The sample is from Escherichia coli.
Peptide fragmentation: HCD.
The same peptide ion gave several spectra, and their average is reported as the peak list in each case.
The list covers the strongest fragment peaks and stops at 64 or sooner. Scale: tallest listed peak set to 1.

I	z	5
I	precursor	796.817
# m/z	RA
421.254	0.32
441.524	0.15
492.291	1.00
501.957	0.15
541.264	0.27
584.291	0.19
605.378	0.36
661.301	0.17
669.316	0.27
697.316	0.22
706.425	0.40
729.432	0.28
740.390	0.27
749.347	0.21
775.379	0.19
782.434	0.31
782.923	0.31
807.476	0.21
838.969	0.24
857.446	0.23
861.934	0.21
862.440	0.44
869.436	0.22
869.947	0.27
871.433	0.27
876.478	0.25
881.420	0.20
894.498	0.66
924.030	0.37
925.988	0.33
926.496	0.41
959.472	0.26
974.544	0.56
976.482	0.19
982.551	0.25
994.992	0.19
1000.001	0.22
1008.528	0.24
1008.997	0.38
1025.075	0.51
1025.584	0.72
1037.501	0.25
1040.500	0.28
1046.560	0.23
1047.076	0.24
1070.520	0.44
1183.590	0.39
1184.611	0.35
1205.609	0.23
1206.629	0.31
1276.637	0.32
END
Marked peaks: 421.254 y(3) +FVR | 492.291 y(4) +A | 605.378 y(5) +I | 706.425 y(6) +T | 807.476 y(7) +T | 894.498 y(8) +S | 740.390 y(13)(2+) | 869.436 y(15)(2+) +EE | 925.988 y(16)(2+) +L | 982.551 y(17)(2+) +L | 1046.560 y(19)(2+) +GA | 959.472 b(8) | 871.433 b(15)(2+) | 1008.997 b(18)(2+) +FGA | 876.478 y(8)-H2O | 1070.520 b(9)-H2O | 1183.590 b(10)-H2O | 1184.611 b(10)-NH3 | 862.440 b(15)-H2O(2+) | 1000.001 b(18)-H2O(2+) | 541.264 internal-PSLQD | 869.947 y(15)(2+) iso1 | 926.496 y(16)(2+) iso1 | 1047.076 y(19)(2+) iso1
Rank 1: QPN[Deamidated]FTEKLELPSLQDFGALLEEQSKEISTTIAFVR [fairly high, 90%]
PTMs: deamidation on N3
Elemental formula: C179H283N43O59
Monoisotopic mass: 3979.0466 Da